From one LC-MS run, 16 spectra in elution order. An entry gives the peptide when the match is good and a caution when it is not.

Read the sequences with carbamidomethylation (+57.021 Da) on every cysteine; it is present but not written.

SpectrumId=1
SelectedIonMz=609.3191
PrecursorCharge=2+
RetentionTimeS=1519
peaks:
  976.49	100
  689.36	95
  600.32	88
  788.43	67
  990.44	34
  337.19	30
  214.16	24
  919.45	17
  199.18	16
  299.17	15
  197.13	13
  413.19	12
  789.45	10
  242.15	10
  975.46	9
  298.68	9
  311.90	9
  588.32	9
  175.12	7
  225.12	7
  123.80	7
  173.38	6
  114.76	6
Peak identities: 175.12 (y1); 214.16 (a2); 225.12 (b2-NH3); 242.15 (b2); 299.17 (b3); 413.19 (b4-NH3); 600.32 (parent-H2O++); 689.36 (y6); 788.43 (y7); 976.49 (y9)
Top candidate: QLGMVGTVEQR 0.99
Molecular formula: C50H88N16O17S
Matched intensity: 71%
Cleavages seen: 5 of 10
From protein: Transcriptional regulator YqjI (yqjI, A0A0D8FT50)

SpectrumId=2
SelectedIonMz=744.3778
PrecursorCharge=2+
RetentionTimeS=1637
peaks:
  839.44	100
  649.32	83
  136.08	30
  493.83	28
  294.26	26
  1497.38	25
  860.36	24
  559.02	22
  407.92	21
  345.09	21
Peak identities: 649.32 (y5); 839.44 (b8)
Top candidate: RPSVQVGDPFEEK 0.60; else another sequence or form 0.40

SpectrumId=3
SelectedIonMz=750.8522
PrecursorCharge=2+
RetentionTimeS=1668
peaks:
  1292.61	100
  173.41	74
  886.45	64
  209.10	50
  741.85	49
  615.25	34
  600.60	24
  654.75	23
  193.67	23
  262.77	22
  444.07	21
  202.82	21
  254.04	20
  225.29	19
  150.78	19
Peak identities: 209.10 (b2); 615.25 (b6); 741.85 (parent-H2O++); 886.45 (y8); 1292.61 (y12)
Top candidate: HADAGYPEALEEAK 0.60; else another sequence or form 0.40

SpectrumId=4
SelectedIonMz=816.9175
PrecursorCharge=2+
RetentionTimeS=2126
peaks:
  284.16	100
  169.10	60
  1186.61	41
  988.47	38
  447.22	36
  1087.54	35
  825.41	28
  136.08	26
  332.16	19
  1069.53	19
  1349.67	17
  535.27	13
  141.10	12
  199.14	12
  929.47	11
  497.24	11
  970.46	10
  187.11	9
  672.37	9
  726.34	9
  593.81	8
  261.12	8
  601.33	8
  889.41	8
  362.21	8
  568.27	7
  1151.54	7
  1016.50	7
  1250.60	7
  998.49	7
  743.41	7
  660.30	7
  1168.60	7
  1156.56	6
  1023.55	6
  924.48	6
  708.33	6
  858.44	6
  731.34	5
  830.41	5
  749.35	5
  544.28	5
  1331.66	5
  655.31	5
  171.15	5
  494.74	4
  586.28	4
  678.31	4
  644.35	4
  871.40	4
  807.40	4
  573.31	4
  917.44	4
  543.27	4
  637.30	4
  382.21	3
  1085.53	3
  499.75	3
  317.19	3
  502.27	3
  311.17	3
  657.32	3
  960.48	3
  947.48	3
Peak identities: 136.08 (immonium Y); 169.10 (y2-H2O); 171.15 (a2); 187.11 (y2); 199.14 (b2); 261.12 (internal YP); 284.16 (y3); 311.17 (internal PAAA); 332.16 (internal YPA); 362.21 (b3); 382.21 (internal PAAAA); 447.22 (y4); 497.24 (internal PAAAAD); 601.33 (b6); 672.37 (b7); 743.41 (b8); 858.44 (b9); 929.47 (b10); 998.49 (b11-H2O); 1016.50 (b11); 1069.53 (b12-H2O); 1085.53 (y12-H2O); 1087.54 (b12); 1156.56 (y13-H2O); 1168.60 (b13-H2O); 1186.61 (b13); 1331.66 (b14-H2O); 1349.67 (b14)
Top candidate: VVYPAAAADASAVYPAP 0.99
Molecular formula: C76H113N17O23
Matched intensity: 65%
Cleavages seen: 12 of 16
From protein: Leucine-specific-binding protein (livK, A0A0D8FQH3)

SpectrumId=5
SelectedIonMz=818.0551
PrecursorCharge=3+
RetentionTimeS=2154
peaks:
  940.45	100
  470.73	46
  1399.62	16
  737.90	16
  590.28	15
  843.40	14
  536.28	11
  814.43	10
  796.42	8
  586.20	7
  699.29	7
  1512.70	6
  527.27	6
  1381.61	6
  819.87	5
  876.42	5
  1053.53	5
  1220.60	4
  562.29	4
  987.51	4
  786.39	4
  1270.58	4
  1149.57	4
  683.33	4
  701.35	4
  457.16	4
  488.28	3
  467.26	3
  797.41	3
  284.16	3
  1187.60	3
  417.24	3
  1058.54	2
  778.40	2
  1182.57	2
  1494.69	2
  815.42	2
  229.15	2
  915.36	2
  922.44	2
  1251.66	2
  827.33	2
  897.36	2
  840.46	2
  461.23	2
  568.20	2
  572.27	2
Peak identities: 457.16 (internal PDDE); 467.26 (b6-H2O); 470.73 (y8++); 527.27 (y9++); 536.28 (y4); 586.20 (internal PDDEE); 683.33 (b8-H2O); 701.35 (b8); 796.42 (b9-H2O); 814.43 (b9); 819.87 (y14++); 843.40 (y7); 876.42 (y15++); 922.44 (y8-H2O); 940.45 (y8); 1053.53 (y9); 1182.57 (y10); 1270.58 (b13); 1381.61 (b14-H2O); 1399.62 (b14); 1494.69 (b15-H2O); 1512.70 (b15)
Top candidate: GAIGSVSELPDDEELPGSYPYTR 0.90
Molecular formula: C107H162N26O40
Matched intensity: 74%
Cleavages seen: 7 of 22
From protein: Methylmalonyl-CoA mutase large subunit (mutB, A0A0D8FW88)

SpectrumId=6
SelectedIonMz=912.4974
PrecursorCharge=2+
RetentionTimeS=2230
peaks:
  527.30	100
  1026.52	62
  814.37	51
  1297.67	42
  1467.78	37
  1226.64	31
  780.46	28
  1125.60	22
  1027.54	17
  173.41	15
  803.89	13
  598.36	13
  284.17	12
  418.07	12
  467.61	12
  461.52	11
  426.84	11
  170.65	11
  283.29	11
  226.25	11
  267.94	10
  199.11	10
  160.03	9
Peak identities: 527.30 (y5); 598.36 (b7); 780.46 (b9-H2O); 814.37 (y8); 1026.52 (y10); 1125.60 (y11); 1226.64 (y12); 1297.67 (y13); 1467.78 (y15)
Top candidate: GVTVGLATVLVGDDPPSAR 0.90
Molecular formula: C79H134N22O27
Matched intensity: 70%
Cleavages seen: 7 of 18
From protein: Bifunctional protein FolD (folD, A0A0D8FVW3)

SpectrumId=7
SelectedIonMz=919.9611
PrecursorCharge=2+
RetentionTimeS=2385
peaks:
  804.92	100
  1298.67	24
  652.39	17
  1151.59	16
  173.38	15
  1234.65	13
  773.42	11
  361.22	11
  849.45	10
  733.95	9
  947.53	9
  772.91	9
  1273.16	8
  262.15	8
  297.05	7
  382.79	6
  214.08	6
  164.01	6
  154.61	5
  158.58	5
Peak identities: 262.15 (y2); 361.22 (y3); 804.92 (y15++); 947.53 (y8); 1151.59 (y10); 1234.65 (y11-CH4SO); 1298.67 (y11)
Top candidate: ETPGGVFGM(ox)SCILIVSR 0.90
Molecular formula: C79H131N21O25S2
Matched intensity: 61%
Cleavages seen: 6 of 16
From protein: 2,3,4,5-tetrahydropyridine-2,6-dicarboxylate N-succinyltransferase (dapD, A0A0D8FWR3)

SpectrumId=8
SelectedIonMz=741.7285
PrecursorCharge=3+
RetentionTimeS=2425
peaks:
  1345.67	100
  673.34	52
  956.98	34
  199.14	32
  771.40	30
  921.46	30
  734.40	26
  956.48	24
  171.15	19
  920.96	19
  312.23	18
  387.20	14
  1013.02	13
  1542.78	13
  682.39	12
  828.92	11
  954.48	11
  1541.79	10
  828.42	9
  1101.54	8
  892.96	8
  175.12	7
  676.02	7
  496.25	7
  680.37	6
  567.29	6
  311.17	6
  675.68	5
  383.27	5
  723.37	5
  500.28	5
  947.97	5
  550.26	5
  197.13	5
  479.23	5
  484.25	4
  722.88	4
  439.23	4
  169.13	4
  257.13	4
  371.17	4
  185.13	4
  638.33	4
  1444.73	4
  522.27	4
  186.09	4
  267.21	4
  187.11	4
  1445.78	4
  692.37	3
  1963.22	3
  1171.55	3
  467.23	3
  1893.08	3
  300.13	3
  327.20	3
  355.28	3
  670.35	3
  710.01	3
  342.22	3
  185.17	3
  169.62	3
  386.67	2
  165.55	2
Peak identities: 169.13 (internal PV-CO); 171.15 (a2); 175.12 (y1); 185.13 (internal IA); 186.09 (internal AN); 197.13 (internal PV); 199.14 (b2); 257.13 (internal AGGA); 300.13 (internal GGAN); 311.17 (internal NPV); 312.23 (b3); 383.27 (b4); 387.20 (y3); 500.28 (y4); 673.34 (y11++); 675.68 (y19+++); 676.02 (y19+++ isotope); 682.39 (b8); 722.88 (y12++); 734.40 (y6); 771.40 (y13++); 828.42 (y14++); 828.92 (y14++ isotope); 920.96 (y17++); 921.46 (y17++ isotope); 947.97 (y18-NH3++); 954.48 (y8); 956.48 (y18++); 956.98 (y18++ isotope); 1013.02 (y19++); 1101.54 (y9); 1345.67 (y11); 1444.73 (y12); 1541.79 (y13); 1542.78 (y13 isotope)
Top candidate: VVIAGGANPVPFFGYPHLPDR 0.99
Molecular formula: C106H155N27O26
Matched intensity: 83%
Cleavages seen: 13 of 20
From protein: Putative acetolactate synthase large subunit IlvX (ilvX1, A0A0D8FU94)

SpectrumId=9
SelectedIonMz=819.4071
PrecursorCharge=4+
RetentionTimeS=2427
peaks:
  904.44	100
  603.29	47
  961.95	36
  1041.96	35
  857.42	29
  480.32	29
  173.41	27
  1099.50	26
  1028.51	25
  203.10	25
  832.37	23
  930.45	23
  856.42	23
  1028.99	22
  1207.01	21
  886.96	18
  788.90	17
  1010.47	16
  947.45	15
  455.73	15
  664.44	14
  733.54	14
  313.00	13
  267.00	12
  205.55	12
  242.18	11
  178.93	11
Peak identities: 480.32 (b5); 603.29 (y16+++); 664.44 (b7); 857.42 (y8); 904.44 (y16++); 961.95 (y17++); 1041.96 (y18++); 1207.01 (y21++)
Top candidate: LGIPVIAVVDTNCDPELVDHIM(ox)PGNDDAIR 0.60; else another sequence or form 0.40

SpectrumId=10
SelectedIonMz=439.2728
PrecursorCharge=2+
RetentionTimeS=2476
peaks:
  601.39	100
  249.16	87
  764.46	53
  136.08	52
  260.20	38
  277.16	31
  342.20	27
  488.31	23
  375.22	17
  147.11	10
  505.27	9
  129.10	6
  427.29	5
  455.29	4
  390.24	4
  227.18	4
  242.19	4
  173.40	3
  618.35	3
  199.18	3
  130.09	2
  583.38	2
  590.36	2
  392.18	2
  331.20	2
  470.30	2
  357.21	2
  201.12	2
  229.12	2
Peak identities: 129.10 (y1-H2O); 130.09 (y1-NH3); 136.08 (immonium Y); 147.11 (y1); 199.18 (internal LL-CO); 201.12 (internal LD-CO); 227.18 (internal LL); 229.12 (internal LD); 242.19 (y2-H2O); 249.16 (a2); 260.20 (y2); 277.16 (b2); 342.20 (internal LLD); 357.21 (y3-H2O); 375.22 (y3); 390.24 (b3); 455.29 (internal LLDL); 470.30 (y4-H2O); 488.31 (y4); 505.27 (internal YLLD); 583.38 (y5-H2O); 590.36 (a5); 601.39 (y5); 618.35 (b5); 764.46 (y6)
Top candidate: LYLLDLK 0.99
Molecular formula: C43H72N8O11
Matched intensity: 98%
Cleavages seen: 6 of 6
From protein: Hydrolase (FEAC_13250, A0A0D8FVL9)

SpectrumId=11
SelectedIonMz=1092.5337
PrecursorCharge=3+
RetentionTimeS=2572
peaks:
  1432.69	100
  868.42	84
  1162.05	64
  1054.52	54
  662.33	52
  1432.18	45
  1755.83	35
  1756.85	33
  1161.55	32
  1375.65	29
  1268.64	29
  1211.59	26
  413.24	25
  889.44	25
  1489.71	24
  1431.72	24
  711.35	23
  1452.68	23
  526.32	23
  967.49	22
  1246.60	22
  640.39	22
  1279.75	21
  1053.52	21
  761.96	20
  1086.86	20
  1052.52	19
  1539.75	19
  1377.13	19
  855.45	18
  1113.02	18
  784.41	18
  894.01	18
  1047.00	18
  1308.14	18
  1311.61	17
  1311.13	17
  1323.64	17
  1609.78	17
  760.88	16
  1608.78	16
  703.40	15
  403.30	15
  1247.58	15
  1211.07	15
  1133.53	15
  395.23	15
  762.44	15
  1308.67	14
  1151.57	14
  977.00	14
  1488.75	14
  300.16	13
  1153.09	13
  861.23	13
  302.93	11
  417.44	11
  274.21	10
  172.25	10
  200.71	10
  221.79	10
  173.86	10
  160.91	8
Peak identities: 300.16 (b3); 395.23 (b4-H2O); 413.24 (b4); 526.32 (b5); 662.33 (y5); 711.35 (b14++); 760.88 (b15++); 784.41 (b7); 855.45 (b8); 889.44 (y7); 1047.00 (y18++); 1052.52 (y8); 1053.52 (y8 isotope); 1086.86 (parent-NH3+++); 1151.57 (y9); 1161.55 (y21++); 1162.05 (y21++ isotope); 1211.07 (y22++); 1246.60 (y23++); 1311.13 (y24++); 1323.64 (y11); 1375.65 (y25++); 1432.18 (y26++); 1432.69 (y26++ isotope); 1452.68 (y12); 1488.75 (y27++); 1608.78 (y14); 1609.78 (y14 isotope); 1755.83 (y15)
Top candidate: TPTIIEEAVGGDTHVFGVEGDVYNLPFQDR 0.99
Molecular formula: C146H219N37O49
Matched intensity: 53%
Cleavages seen: 17 of 29
From protein: Demethylrebeccamycin-D-glucose O-methyltransferase (rebM, A0A0D8FR46)

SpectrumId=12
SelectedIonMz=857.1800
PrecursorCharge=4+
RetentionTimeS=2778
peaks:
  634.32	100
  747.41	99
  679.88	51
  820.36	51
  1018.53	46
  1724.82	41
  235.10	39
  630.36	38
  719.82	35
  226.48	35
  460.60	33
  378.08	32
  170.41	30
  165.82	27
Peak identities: 630.36 (b12++); 634.32 (y6); 679.88 (b13++); 747.41 (y7); 820.36 (y15++); 1018.53 (y10)
Top candidate: AAHPVLLEPIM(ox)AVEVVTPDDYMGDVIGDLSSR 0.60; else another sequence or form 0.40

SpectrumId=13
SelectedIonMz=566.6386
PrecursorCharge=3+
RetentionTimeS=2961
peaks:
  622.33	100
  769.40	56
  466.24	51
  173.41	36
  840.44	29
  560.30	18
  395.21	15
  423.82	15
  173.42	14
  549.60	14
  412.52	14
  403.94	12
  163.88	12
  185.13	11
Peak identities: 185.13 (internal IA); 395.21 (y3); 466.24 (y4); 622.33 (y6); 769.40 (y7); 840.44 (y8)
Top candidate: VDFIALAQAFGVAGYR 0.90
Molecular formula: C80H120N20O21
Matched intensity: 66%
Cleavages seen: 5 of 15
From protein: Putative acetolactate synthase large subunit IlvX (ilvX2, A0A0D8FTX8)

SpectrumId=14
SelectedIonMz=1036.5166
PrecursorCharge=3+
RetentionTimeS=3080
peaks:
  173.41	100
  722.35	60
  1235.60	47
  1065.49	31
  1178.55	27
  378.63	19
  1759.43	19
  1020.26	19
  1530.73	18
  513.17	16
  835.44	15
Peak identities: 722.35 (y6); 835.44 (y7); 1065.49 (y9); 1235.60 (y11)
Top candidate: IGELLDAELLDSM(ox)ITEIGLDDLPTYADR 0.60; else another sequence or form 0.40

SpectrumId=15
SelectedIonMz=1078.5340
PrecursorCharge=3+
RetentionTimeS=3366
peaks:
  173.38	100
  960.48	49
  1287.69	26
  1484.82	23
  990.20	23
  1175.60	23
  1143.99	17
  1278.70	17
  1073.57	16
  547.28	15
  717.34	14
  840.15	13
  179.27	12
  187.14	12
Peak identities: 547.28 (y5); 717.34 (b7); 960.48 (y9); 1073.57 (y10); 1287.69 (y12)
Top candidate: GNDIAM(ox)VFQDPMTSLNPVLTIGDQIAETAR 0.45; else GNDIAMVFQDPM(ox)TSLNPVLTIGDQIAETAR 0.15; else another sequence or form 0.40
The site of the modification is ambiguous.

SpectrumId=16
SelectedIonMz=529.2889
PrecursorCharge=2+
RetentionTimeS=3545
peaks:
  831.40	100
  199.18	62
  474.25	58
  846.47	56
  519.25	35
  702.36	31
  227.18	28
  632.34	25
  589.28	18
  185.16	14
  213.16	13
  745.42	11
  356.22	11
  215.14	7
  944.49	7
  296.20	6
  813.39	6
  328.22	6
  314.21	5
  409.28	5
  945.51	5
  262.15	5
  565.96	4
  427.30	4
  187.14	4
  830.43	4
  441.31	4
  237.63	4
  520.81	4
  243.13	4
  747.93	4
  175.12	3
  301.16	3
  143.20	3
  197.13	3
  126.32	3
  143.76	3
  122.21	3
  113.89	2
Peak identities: 175.12 (y1); 199.18 (a2); 215.14 (internal IE-CO); 227.18 (b2); 237.63 (y4++); 243.13 (internal IE); 328.22 (a3); 356.22 (b3); 474.25 (y4); 589.28 (y5); 702.36 (y6); 813.39 (y7-H2O); 831.40 (y7); 944.49 (y8)
Top candidate: LIEIDPAMR 0.99
Molecular formula: C46H80N12O14S
Matched intensity: 60%
Cleavages seen: 6 of 8
From protein: Malate dehydrogenase (mdh, A0A0D8FV66)
Further peaks fit a co-eluting peptide: LVTLLGAESR [z=2] - 213.16 (b2); 262.15 (y2); 314.21 (b3); 519.25 (y5); 632.34 (y6); 745.42 (y7); 846.47 (y8)

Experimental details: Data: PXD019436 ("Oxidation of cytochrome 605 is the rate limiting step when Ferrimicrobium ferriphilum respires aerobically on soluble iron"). Taxonomy: Ferrimicrobium acidiphilum DSM 19497. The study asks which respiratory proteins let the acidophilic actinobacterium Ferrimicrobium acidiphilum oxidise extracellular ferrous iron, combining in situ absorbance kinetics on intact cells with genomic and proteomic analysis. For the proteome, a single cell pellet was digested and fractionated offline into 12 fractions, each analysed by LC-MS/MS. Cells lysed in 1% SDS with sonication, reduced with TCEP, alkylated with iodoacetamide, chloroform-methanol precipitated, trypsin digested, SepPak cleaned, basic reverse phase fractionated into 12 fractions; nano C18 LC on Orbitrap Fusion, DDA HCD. The sample: strain: DSM 19497; material: cells. enzyme=trypsin. Measured on Orbitrap Fusion (HCD).